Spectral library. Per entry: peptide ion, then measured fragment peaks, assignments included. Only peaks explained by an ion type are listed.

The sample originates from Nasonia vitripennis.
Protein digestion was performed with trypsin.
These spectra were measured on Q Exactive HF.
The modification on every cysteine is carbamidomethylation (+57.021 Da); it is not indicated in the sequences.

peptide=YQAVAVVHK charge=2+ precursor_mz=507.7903
1. 72.081 100 <V immonium>
2. 84.081 35 <K-NH3 immonium>
3. 110.071 85 <H immonium>
4. 129.102 91 <y1-H2O>
5. 130.086 30 <y1-NH3>
6. 136.075 999 <Y immonium>
7. 147.113 88 <y1>
8. 209.139 13 <internal-VH-CO>
9. 237.134 22 <internal-VH>
10. 242.149 40 <internal-AVA>
11. 264.133 18 <a2>
12. 266.161 118 <y2-H2O>
13. 275.102 152 <b2-NH3>
14. 284.171 293 <y2>
15. 292.128 450 <b2>
16. 341.216 79 <internal-AVAV>
17. 363.165 180 <b3>
18. 365.229 14 <y3-H2O>
19. 383.239 132 <y3>
20. 407.237 11 <internal-AVVH>
21. 482.305 53 <y4>
22. 553.345 135 <y5>
23. 652.412 165 <y6>
24. 723.450 522 <y7>
25. 834.476 89 <y8-NH3>
Posterior probability: 0.99

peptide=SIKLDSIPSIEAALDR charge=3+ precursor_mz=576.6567
1. 157.097 222 <internal-PS-CO>
2. 167.082 159 <internal-PS-H2O>
3. 173.128 275 <a2>
4. 175.119 420 <y1>
5. 185.092 307 <internal-PS>
6. 201.123 227 <b2>
7. 215.139 116 <internal-IE-CO>
8. 229.118 92 <internal-LD>
9. 243.133 49 <internal-IE>
10. 280.165 113 <internal-SIP-H2O>
11. 290.146 118 <y2>
12. 298.175 105 <internal-SIP>
13. 357.214 52 <internal-KLD>
14. 403.231 182 <y3>
15. 427.216 151 <internal-PSIE>
16. 442.302 87 <b4>
17. 444.243 121 <internal-KLDS>
18. 474.267 426 <y4>
19. 486.260 602 <y9++>
20. 529.334 129 <a5>
21. 539.316 185 <b5-H2O>
22. 545.303 853 <y5>
23. 557.329 617 <b5>
24. 626.351 105 <b6-H2O>
25. 644.360 287 <b6>
26. 656.333 88 <y6-H2O>
27. 674.346 999 <y6>
28. 729.450 86 <a7>
29. 739.433 110 <b7-H2O>
30. 757.445 577 <b7>
31. 787.430 437 <y7>
32. 874.461 567 <y8>
33. 923.521 154 <b9-H2O>
34. 941.523 91 <b9>
35. 953.507 106 <y9-H2O>
36. 971.511 470 <y9>
Posterior probability: 0.99